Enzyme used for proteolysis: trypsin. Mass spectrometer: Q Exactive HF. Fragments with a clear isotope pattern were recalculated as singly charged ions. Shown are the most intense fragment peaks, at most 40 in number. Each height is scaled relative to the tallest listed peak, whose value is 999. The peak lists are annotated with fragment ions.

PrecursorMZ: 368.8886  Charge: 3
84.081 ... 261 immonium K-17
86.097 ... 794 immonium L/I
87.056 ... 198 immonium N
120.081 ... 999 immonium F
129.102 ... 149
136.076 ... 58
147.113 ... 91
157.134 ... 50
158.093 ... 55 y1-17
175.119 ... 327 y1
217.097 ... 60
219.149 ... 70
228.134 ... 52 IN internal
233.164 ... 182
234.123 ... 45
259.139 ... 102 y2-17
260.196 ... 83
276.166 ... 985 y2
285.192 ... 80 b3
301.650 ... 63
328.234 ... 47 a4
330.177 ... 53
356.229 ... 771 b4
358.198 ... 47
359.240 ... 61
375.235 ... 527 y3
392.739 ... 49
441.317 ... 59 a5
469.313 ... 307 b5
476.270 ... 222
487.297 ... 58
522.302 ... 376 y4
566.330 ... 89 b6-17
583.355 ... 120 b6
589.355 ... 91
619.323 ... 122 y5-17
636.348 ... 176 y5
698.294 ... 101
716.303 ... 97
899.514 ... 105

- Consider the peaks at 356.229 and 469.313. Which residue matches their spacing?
  The two peaks differ by 113.084; this matches leucine or isoleucine (L/I), residue mass 113.084.

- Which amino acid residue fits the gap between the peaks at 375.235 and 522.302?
  The observed gap, 147.067, agrees with the residue mass of phenylalanine (F), 147.068.

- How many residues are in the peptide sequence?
  10 residues in total.

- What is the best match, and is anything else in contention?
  {"KGVAINFVTR": 0.99}